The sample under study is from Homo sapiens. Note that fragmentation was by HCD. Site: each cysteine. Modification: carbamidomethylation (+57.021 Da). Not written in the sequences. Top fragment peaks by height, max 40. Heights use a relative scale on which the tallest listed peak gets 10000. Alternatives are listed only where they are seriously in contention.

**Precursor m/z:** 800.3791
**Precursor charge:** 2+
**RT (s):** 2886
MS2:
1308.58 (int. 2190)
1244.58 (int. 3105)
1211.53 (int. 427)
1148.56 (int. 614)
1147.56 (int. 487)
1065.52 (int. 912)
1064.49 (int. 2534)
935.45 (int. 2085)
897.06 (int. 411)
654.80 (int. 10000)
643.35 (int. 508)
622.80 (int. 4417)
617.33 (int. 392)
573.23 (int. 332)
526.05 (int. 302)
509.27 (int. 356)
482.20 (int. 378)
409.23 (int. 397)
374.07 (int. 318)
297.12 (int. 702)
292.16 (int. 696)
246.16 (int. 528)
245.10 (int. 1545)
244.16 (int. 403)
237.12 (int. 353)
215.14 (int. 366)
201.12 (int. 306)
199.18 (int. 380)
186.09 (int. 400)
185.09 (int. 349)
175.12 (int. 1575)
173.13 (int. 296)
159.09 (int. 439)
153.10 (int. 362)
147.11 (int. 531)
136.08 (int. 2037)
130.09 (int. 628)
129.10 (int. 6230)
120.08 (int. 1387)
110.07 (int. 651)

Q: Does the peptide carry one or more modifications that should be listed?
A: Modified: yes (oxidation on M4).

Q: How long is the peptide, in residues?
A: Length: 13 residues.

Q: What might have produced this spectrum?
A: YKPM[+15.9949]EGNFEEIAR 99%

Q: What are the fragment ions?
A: 120.08 -> immonium F, 136.08 -> immonium Y, 175.12 -> y1, 245.10 -> PM[+15.9949] internal, 246.16 -> y2, 292.16 -> b2, 617.33 -> y5, 622.80 -> y11-CH4SO²⁺, 654.80 -> y11²⁺, 935.45 -> y8, 1064.49 -> y9, 1211.53 -> y10, 1244.58 -> y11-CH4SO, 1308.58 -> y11

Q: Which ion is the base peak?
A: The annotation at m/z 654.80 is y11²⁺, which stands for the last 11 residues (PMEGNFEEIAR), charge 2+.

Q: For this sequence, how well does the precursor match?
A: Calculated m/z 800.3772 implies an error of +2.3 ppm.

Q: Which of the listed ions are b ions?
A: b2.

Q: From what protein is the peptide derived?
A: DNA damage-binding protein 1 (DDB1, Q16531), residues 935 to 947.